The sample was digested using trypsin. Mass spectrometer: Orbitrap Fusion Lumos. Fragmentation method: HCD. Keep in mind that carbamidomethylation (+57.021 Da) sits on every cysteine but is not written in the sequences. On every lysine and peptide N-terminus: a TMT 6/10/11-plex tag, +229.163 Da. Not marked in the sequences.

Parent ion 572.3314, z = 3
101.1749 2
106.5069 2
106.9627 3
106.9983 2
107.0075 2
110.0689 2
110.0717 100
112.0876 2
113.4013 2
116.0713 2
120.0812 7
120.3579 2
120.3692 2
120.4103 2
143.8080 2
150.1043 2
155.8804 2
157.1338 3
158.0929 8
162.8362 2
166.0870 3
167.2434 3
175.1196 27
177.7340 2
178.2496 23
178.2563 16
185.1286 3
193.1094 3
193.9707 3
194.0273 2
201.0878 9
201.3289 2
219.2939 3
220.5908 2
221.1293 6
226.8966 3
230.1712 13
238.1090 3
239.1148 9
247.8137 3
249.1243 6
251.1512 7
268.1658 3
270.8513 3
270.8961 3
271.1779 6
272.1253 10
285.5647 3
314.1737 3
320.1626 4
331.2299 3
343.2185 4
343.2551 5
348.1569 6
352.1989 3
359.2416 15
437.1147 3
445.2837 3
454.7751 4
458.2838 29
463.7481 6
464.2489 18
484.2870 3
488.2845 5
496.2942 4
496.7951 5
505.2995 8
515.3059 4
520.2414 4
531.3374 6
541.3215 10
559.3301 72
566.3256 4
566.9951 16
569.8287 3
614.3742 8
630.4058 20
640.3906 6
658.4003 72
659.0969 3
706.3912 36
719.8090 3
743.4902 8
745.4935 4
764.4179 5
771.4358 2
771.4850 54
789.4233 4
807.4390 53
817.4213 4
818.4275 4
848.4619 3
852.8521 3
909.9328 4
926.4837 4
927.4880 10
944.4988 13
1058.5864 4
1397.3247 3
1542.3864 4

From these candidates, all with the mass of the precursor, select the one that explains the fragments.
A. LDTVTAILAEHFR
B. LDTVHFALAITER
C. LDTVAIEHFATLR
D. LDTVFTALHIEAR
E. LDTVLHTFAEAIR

LDTVLHTFAEAIR, candidate E. Per candidate, the matched b and y ions number 5 for A, 5 for B, 5 for C, 6 for D and 13 for E.

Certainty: 0.95
Marked peaks: imm. H (110.0717), imm. R-NH3 (112.0876), imm. F (120.0812), internal-AI-CO (157.1338), y1-NH3 (158.0929), y1 (175.1196), internal-AI (185.1286), internal-AE (201.0878), internal-TF-CO (221.1293), cleaved tag (230.1712), internal-HT (239.1148), internal-TF (249.1243), internal-LH (251.1512), y2-NH3 (271.1779), internal-AEA (272.1253), internal-EAI (314.1737), internal-TFA (320.1626), b1 (343.2551), internal-FAE (348.1569), internal-LHT (352.1989), y3 (359.2416), b6²⁺ (454.7751), b2 (458.2838), y8-H2O²⁺ (463.7481), y4 (488.2845), b7-H2O²⁺ (496.2942), b7-H2O²⁺ 13C (496.7951), b7²⁺ (505.2995), a3 (531.3374), b3-H2O (541.3215), b3 (559.3301), parent-H2O³⁺ (566.3256), b8-H2O²⁺ (569.8287), a4 (630.4058), b4-H2O (640.3906), b4 (658.4003), y6 (706.3912), a5 (743.4902), b5 (771.4850), y7-H2O (789.4233), y7 (807.4390), y8-H2O (926.4837), y8 (944.4988)